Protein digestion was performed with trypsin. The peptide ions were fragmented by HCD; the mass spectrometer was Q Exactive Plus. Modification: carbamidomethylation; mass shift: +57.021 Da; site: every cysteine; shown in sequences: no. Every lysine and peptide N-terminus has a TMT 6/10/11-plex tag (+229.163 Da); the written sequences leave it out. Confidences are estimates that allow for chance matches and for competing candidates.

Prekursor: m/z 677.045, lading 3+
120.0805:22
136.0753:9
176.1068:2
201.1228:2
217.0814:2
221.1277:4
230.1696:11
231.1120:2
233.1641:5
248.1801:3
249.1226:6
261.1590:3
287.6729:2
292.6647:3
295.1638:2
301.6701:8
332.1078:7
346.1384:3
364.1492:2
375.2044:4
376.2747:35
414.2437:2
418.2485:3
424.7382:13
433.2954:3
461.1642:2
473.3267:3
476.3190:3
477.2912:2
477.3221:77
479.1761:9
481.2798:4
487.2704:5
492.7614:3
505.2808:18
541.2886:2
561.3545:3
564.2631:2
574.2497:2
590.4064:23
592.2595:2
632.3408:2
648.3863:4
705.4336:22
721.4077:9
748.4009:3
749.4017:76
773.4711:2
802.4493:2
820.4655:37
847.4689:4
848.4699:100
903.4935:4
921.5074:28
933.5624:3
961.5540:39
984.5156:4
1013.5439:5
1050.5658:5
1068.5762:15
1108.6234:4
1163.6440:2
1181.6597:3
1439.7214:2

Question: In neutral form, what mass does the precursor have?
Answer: Mass (neutral) 2028.113 Da, computed as (m/z − 1.00728) × 3.

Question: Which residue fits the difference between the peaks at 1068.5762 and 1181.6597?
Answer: The residue mass of leucine or isoleucine (L/I) is 113.0841, which matches the gap of 113.0835.

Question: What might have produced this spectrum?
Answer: TSSPFVIFTDDITK (prob. 0.99)

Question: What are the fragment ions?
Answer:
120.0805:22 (F immonium)
136.0753:9 (unassigned)
176.1068:2 (unassigned)
201.1228:2 (unassigned)
217.0814:2 (int. TD)
221.1277:4 (int. FT-CO)
230.1696:11 (intact tag)
231.1120:2 (int. FT-H2O)
233.1641:5 (int. IF-CO)
248.1801:3 (unassigned)
249.1226:6 (int. FT)
261.1590:3 (int. IF)
287.6729:2 (unassigned)
292.6647:3 (unassigned)
295.1638:2 (unassigned)
301.6701:8 (unassigned)
332.1078:7 (int. TDD)
346.1384:3 (int. FTD-H2O)
364.1492:2 (int. FTD)
375.2044:4 (unassigned)
376.2747:35 (y(1))
414.2437:2 (unassigned)
418.2485:3 (b(2))
424.7382:13 (unassigned)
433.2954:3 (unassigned)
461.1642:2 (unassigned)
473.3267:3 (unassigned)
476.3190:3 (unassigned)
477.2912:2 (a(3))
477.3221:77 (y(2))
479.1761:9 (int. FTDD)
481.2798:4 (unassigned)
487.2704:5 (b(3)-H2O)
492.7614:3 (unassigned)
505.2808:18 (b(3))
541.2886:2 (unassigned)
561.3545:3 (unassigned)
564.2631:2 (unassigned)
574.2497:2 (unassigned)
590.4064:23 (y(3))
592.2595:2 (unassigned)
632.3408:2 (unassigned)
648.3863:4 (unassigned)
705.4336:22 (y(4))
721.4077:9 (a(5))
748.4009:3 (unassigned)
749.4017:76 (b(5))
773.4711:2 (unassigned)
802.4493:2 (y(5)-H2O)
820.4655:37 (y(5))
847.4689:4 (unassigned)
848.4699:100 (b(6))
903.4935:4 (y(6)-H2O)
921.5074:28 (y(6))
933.5624:3 (a(7))
961.5540:39 (b(7))
984.5156:4 (unassigned)
1013.5439:5 (unassigned)
1050.5658:5 (y(7)-H2O)
1068.5762:15 (y(7))
1108.6234:4 (b(8))
1163.6440:2 (y(8)-H2O)
1181.6597:3 (y(8))
1439.7214:2 (b(11))

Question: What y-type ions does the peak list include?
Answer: y1, y2, y3, y4, y5, y6, y7 and y8.

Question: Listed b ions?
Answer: b2, b3, b5, b6, b7, b8 and b11.